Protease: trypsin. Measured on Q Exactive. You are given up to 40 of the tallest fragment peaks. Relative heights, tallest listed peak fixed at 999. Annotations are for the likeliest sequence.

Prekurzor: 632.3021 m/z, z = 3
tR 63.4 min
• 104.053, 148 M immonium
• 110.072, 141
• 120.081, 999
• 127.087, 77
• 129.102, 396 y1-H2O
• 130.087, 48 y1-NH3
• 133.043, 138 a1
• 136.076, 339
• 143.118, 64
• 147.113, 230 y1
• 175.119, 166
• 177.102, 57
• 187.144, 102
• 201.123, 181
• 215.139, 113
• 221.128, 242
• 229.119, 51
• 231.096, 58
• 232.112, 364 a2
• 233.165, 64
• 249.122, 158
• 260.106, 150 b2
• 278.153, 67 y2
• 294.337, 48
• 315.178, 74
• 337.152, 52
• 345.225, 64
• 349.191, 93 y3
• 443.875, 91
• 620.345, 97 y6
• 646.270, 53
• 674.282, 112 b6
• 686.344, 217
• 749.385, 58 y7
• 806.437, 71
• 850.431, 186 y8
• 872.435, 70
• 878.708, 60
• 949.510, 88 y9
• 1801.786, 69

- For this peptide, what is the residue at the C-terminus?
  That is lysine (K).

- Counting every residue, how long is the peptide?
  Peptide length = 18 residues.

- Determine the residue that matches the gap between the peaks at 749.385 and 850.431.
  The peaks are 101.046 apart, matching threonine (T) with residue mass 101.048.

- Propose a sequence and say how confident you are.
  #1 C[Carbamidomethyl]VGEDLASNVTETVAAMK, probability 0.99

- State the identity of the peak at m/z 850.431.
  The peak at m/z 850.431 comes from y8, that is, the last 8 residues (TETVAAMK), charge 1+.